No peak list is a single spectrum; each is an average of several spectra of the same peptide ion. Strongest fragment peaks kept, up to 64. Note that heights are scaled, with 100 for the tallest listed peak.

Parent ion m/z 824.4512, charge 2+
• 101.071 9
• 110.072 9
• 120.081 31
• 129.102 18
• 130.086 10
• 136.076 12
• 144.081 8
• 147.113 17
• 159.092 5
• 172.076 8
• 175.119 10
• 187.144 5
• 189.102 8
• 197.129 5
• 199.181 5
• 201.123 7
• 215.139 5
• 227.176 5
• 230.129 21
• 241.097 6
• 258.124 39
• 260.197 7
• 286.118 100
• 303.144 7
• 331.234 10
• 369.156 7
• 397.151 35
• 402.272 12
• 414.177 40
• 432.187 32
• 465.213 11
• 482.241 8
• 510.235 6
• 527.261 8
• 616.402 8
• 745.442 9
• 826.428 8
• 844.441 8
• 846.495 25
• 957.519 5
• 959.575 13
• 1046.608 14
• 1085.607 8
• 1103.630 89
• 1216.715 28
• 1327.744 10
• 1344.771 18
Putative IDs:
- (ac)-FNQIGSLTETLAAIK - confident, 99%
Modifications: acetylation on the N-terminus
Formula: C74H122N18O24
Intensity explained: 69%
Bond coverage: 12 of 14
Organism: Escherichia coli
Ions assigned: 147.113: y(1), 260.197: y(2), 331.234: y(3), 402.272: y(4), 616.402: y(6), 745.442: y(7), 846.495: y(8), 959.575: y(9), 1046.608: y(10), 1103.630: y(11), 1216.715: y(12), 1344.771: y(13), 432.187: b(3), 129.102: y(1)-H2O, 130.086: y(1)-NH3, 1327.744: y(13)-NH3, 286.118: b(2)-H2O, 414.177: b(3)-H2O, 527.261: b(4)-H2O, 187.144: int. LT-CO, 197.129: int. LT-H2O, 201.123: int. SL, 215.139: int. LT, 101.071: imm. Q, 120.081: imm. F

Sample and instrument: organism=Escherichia coli. Precursors were fragmented using HCD.